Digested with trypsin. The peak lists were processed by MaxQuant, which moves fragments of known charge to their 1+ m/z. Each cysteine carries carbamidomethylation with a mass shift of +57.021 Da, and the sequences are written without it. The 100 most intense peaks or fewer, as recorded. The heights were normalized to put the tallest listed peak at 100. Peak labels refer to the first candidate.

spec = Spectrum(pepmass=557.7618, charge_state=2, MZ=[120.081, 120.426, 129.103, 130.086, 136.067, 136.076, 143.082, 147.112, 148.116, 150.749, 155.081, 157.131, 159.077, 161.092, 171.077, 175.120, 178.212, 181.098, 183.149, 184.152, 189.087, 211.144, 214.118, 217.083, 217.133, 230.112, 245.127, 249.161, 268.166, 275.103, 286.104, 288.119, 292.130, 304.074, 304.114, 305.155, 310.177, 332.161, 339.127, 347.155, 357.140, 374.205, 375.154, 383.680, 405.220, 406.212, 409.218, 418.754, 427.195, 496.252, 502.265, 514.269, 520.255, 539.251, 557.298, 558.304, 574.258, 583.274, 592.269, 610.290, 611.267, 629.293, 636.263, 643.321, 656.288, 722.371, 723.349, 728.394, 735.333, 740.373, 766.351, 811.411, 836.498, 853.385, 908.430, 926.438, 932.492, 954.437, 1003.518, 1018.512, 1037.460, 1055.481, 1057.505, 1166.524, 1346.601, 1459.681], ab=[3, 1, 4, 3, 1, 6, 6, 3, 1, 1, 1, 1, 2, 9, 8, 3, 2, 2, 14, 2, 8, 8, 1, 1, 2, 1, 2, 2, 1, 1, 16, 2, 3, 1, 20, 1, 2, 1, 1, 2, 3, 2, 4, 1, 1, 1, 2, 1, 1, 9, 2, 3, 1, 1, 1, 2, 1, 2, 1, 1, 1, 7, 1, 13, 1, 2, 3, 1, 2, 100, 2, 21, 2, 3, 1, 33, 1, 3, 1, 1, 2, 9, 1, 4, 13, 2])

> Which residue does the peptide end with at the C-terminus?
R, arginine.

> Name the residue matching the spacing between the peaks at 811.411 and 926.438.
The residue matching the gap of 115.027 is aspartate (D), residue mass 115.027.

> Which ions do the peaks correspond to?
y(1) +R (175.120) | y(3) +SF (409.218) | y(4) +S (496.252) | y(5) +F (643.321) | y(6) +P (740.373) | y(7) +A (811.411) | y(7)^2 (406.212) | y(8) +D (926.438) | b(2) +ST (189.087) | b(3) +D (304.114) | b(4) +A (375.154) | y(6)-17 (723.349) | y(8)-18 (908.430) | b(2)-18 (171.077) | b(3)-18 (286.104) | b(4)-18 (357.140) | a(2) (161.092) | a(4) (347.155) | TD internal (217.083) | PF-28 internal (217.133) | PF internal (245.127) | TDA internal (288.119) | PFS internal (332.161) | imm F (120.081)

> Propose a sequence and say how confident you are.
1. STDAPFSSFR 0.99

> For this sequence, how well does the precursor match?
The calculated m/z equals 557.7618; accordingly, the error equals 0.0 ppm.

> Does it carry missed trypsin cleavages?
None.